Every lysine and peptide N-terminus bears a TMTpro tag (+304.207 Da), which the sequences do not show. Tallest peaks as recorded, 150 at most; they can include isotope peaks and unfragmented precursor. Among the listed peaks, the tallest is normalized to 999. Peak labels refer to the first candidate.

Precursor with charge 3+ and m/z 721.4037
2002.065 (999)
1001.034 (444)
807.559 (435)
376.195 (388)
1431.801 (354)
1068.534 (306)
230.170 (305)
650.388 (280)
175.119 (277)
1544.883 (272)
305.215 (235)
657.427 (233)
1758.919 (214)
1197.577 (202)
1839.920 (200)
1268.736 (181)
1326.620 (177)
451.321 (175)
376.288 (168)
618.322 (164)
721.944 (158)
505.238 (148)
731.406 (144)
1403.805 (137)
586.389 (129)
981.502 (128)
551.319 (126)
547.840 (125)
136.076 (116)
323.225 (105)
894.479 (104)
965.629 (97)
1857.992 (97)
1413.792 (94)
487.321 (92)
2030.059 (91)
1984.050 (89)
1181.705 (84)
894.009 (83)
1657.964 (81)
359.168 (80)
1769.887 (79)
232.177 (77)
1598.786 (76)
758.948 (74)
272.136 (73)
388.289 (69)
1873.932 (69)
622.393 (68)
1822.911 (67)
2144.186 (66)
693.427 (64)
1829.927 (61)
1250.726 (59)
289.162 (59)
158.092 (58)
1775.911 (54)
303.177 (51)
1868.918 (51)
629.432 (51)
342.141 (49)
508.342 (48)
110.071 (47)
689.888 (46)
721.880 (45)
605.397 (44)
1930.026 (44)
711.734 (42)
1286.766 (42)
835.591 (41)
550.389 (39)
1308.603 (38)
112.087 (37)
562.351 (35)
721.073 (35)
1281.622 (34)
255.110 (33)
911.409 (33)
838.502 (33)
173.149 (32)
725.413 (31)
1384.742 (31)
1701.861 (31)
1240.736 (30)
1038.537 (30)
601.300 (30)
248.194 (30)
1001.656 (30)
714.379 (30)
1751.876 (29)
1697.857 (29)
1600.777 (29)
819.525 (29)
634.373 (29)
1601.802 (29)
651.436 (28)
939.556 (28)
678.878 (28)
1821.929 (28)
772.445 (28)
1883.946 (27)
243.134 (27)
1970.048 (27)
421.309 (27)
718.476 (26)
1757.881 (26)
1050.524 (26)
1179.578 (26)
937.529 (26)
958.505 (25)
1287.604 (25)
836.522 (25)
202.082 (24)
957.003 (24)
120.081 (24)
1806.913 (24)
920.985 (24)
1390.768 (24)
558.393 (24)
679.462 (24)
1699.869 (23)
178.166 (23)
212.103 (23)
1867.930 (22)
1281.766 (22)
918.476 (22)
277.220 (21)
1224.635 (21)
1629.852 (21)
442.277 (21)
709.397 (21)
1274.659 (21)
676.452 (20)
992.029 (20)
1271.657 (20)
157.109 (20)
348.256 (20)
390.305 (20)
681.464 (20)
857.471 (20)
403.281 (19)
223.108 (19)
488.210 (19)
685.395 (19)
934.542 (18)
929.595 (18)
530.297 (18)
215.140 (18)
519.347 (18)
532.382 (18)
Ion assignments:
175.119	y1 +R
289.162	y2 +N
376.195	y3 +S
505.238	y4 +E
618.322	y5 +L
731.406	y6 +L
981.502	y8 +SY
1068.534	y9 +S
1197.577	y10 +E
1326.620	y11 +E
1758.919	y12 +K
965.629	b3 +VKE
547.840	b4²⁺ +E
1181.705	b5 +S
1268.736	b6 +S
1431.801	b7 +Y
1544.883	b8 +L
1657.964	b9 +L
894.009	b10²⁺ +E
937.529	b11²⁺ +S
157.109	y1-H2O
158.092	y1-NH3
272.136	y2-NH3
359.168	y3-NH3
488.210	y4-NH3
601.300	y5-NH3
714.379	y6-NH3
1050.524	y9-H2O
1308.603	y11-H2O
1250.726	b6-H2O
1413.792	b7-H2O
376.288	a1
1240.736	a6
1403.805	a7
202.082	internal SN
215.140	internal LE-CO
243.134	internal LE
562.351	internal KE
112.087	Imm-R-NH3
136.076	Imm-Y
305.215	tag ion
First choice: VKEESSYLLESNR
P(correct): 99%
Mods: only the fixed ones
Formula: C82[13C]14H158N20[15N]4O31
Theoretical neutral mass: 2161.1876 Da
Matched intensity: 40%
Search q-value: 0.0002
Residues whose order the peaks leave open: none

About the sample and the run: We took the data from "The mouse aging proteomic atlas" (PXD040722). Taxonomy: Mus musculus. The sample: strain: C57BL/6J; genotype: wild type; mixed in run: ages 6, 15, 24 and 30 months. Protease used: trypsin. These spectra were measured on Orbitrap Fusion Lumos.